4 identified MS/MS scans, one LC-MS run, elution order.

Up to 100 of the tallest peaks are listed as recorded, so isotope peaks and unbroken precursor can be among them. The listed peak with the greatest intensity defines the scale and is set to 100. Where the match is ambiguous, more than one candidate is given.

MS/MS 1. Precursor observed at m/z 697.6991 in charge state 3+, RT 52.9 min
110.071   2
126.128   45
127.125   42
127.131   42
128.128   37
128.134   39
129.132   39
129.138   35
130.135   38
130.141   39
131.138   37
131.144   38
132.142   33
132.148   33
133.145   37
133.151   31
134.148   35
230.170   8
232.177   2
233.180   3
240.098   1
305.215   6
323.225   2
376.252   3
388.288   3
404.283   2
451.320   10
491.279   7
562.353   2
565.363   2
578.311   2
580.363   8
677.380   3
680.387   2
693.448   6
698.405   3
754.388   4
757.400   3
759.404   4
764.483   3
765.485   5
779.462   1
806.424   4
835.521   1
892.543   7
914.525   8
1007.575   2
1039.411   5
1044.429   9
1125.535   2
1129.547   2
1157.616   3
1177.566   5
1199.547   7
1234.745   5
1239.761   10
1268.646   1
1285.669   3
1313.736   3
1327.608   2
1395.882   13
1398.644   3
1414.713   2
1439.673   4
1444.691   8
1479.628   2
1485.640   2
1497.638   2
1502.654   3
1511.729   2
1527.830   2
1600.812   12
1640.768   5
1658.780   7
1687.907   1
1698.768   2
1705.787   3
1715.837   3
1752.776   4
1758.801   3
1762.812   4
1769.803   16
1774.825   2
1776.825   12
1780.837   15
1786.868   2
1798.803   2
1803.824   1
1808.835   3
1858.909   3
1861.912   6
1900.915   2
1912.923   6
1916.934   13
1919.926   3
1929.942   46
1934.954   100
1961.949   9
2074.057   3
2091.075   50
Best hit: (tmtpro)-ADSVEQQDGAALEK(tmtpro) + a sodium ion in place of a proton (+21.982 Da) (site open), 0.90
Explained peaks: y_1 451.320 | y_2 580.363 | y_3 693.448 | y_4 764.483 | y_5 835.521 | y_6 892.543 | y_8 1157.616 | y_9 1285.669 | y_10 1414.713 | y_11++ 757.400 | y_12 1600.812 | y_13 1715.837 | b_1 376.252 | b_2 491.279 | b_3 578.311 | b_4 677.380 | b_5 806.424 | b_8 1199.547 | b_10 1327.608 | b_11 1398.644 | b_12 1511.729 | b_13 1640.768 | y_2-H2O 562.353 | y_9-NH3 1268.646 | prec 2091.075 | intact tag 305.215 | tag reporter 126.128 | tag reporter 127.125 | tag reporter 127.131 | tag reporter 128.128 | tag reporter 128.134 | tag reporter 129.132 | tag reporter 129.138 | tag reporter 130.135 | tag reporter 130.141 | tag reporter 131.138 | tag reporter 131.144 | tag reporter 132.142 | tag reporter 132.148 | tag reporter 133.145 | tag reporter 133.151 | tag reporter 134.148

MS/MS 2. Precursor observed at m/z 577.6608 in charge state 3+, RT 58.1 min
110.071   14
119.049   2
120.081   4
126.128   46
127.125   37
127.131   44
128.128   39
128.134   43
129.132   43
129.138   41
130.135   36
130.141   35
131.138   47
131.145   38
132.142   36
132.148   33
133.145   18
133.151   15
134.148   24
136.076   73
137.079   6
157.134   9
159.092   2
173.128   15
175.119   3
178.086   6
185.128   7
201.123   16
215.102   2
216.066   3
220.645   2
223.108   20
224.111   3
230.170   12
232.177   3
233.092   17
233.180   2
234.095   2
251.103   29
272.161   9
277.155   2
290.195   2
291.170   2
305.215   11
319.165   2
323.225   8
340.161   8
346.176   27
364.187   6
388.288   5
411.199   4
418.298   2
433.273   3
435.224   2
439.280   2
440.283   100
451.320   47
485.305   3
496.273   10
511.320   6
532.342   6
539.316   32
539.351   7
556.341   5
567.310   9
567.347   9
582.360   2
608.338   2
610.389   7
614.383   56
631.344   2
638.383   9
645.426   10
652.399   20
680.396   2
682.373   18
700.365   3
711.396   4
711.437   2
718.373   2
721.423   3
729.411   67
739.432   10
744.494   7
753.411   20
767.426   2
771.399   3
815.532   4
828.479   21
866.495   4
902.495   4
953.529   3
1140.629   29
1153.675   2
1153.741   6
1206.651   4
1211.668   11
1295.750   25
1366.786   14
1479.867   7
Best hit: (tmtpro)-YSLAYVDYK(tmtpro) via the M+1 peak, 0.98
Explained peaks: y_1 451.320 | y_2 614.383 | y_3 729.411 | y_4 828.479 | y_5++ 496.273 | b_4 739.432 | b_5 902.495 | y_3-H2O 711.396 | b_4-H2O 721.423 | a_1 440.283 | a_4 711.437 | internal LA-CO 157.134 | internal SL-CO 173.128 | internal LA 185.128 | internal SL 201.123 | internal VD 215.102 | internal SLA 272.161 | internal SLAY 435.224 | immonium Y 136.076 | intact tag 305.215 | tag reporter 126.128 | tag reporter 127.125 | tag reporter 127.131 | tag reporter 128.128 | tag reporter 128.134 | tag reporter 129.132 | tag reporter 129.138 | tag reporter 130.135 | tag reporter 130.141 | tag reporter 131.138 | tag reporter 131.145 | tag reporter 132.142 | tag reporter 132.148 | tag reporter 133.145 | tag reporter 133.151 | tag reporter 134.148 | immonium Y isotope 137.079

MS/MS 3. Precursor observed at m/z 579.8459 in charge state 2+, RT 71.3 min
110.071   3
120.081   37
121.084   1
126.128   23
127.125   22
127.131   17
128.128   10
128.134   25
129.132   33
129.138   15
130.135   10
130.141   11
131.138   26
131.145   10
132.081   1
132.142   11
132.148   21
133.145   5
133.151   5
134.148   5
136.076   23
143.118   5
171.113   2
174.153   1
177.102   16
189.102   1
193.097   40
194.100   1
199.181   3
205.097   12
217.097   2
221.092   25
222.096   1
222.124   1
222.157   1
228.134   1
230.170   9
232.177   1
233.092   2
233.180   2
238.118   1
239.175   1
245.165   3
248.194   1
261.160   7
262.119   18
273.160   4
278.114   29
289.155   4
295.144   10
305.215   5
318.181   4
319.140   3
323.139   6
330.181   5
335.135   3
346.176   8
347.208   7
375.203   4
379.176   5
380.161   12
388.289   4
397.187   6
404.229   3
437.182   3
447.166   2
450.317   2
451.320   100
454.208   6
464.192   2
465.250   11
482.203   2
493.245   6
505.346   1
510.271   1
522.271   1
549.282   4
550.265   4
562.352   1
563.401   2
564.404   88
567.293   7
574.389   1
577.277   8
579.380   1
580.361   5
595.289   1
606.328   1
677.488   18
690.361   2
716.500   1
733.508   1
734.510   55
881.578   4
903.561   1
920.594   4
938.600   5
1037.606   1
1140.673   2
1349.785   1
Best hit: GYGFGLIK(tmtpro), 0.99
Explained peaks: y_1 451.320 | y_2 564.404 | y_3 677.488 | y_4 734.510 | y_5 881.578 | y_6 938.600 | b_2 221.092 | b_3 278.114 | b_5 482.203 | b_6 595.289 | y_4-H2O 716.500 | b_5-H2O 464.192 | b_6-H2O 577.277 | b_7-H2O 690.361 | a_2 193.097 | a_5 454.208 | a_6 567.293 | internal GL-CO 143.118 | internal GL 171.113 | internal GF-CO 177.102 | internal GF 205.097 | internal GFG 262.119 | internal FGL 318.181 | internal GFGL 375.203 | immonium F 120.081 | immonium Y 136.076 | intact tag 305.215 | tag reporter 126.128 | tag reporter 127.125 | tag reporter 127.131 | tag reporter 128.128 | tag reporter 128.134 | tag reporter 129.132 | tag reporter 129.138 | tag reporter 130.135 | tag reporter 130.141 | tag reporter 131.138 | tag reporter 131.145 | tag reporter 132.142 | tag reporter 132.148 | tag reporter 133.145 | tag reporter 133.151 | tag reporter 134.148 | immonium F isotope 121.084 | a_2 isotope 194.100 | b_2 isotope 222.096

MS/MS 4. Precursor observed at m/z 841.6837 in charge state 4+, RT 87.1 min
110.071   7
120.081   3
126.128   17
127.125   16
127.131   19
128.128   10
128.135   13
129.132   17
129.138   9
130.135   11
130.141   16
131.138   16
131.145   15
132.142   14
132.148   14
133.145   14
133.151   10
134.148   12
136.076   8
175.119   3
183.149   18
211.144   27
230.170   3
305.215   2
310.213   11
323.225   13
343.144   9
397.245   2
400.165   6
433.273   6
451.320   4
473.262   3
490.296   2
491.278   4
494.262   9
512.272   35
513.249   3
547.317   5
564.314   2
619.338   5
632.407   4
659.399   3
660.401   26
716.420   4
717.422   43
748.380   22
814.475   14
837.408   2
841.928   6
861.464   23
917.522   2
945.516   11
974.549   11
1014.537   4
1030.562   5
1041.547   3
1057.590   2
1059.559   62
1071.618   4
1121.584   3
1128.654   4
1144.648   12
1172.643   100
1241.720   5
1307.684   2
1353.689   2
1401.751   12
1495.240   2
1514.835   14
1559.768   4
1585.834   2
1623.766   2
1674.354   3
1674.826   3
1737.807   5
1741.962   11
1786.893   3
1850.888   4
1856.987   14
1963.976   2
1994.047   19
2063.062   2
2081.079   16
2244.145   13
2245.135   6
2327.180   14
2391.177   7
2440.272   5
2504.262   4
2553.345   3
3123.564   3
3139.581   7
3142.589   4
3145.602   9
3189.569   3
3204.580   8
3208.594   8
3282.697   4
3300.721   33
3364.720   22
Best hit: (tmtpro)-ADQELLM(ox)YSHDNIIC(cam)GITSVAFSRSGR via the M+3 peak, 0.90
Explained peaks: y_1 175.119 | b_2 491.278 | b_3 619.338 | b_4 748.380 | b_5 861.464 | b_6 974.549 | b_7 1121.584 | b_11 1623.766 | b_12 1737.807 | b_13 1850.888 | b_14 1963.976 | b_7-CH4SO 1057.590 | b_9-CH4SO 1307.684 | b_11-CH4SO 1559.768 | b_13-CH4SO 1786.893 | immonium H 110.071 | immonium F 120.081 | immonium Y 136.076 | intact tag 305.215 | tag reporter 126.128 | tag reporter 127.125 | tag reporter 127.131 | tag reporter 128.128 | tag reporter 128.135 | tag reporter 129.132 | tag reporter 129.138 | tag reporter 130.135 | tag reporter 130.141 | tag reporter 131.138 | tag reporter 131.145 | tag reporter 132.142 | tag reporter 132.148 | tag reporter 133.145 | tag reporter 133.151 | tag reporter 134.148

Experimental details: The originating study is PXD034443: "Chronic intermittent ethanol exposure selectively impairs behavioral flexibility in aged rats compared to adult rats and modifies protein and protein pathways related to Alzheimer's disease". Sample from Rattus norvegicus. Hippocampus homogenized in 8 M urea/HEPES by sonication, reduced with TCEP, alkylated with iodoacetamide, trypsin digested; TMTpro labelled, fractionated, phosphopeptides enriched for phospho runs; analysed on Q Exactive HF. The sample: material: hippocampus; time: young adult (8 weeks old at start); tmt mix: ethanol gavage and water gavage rats; fraction: 11. The protease here was trypsin. Instrument used: Q Exactive HF.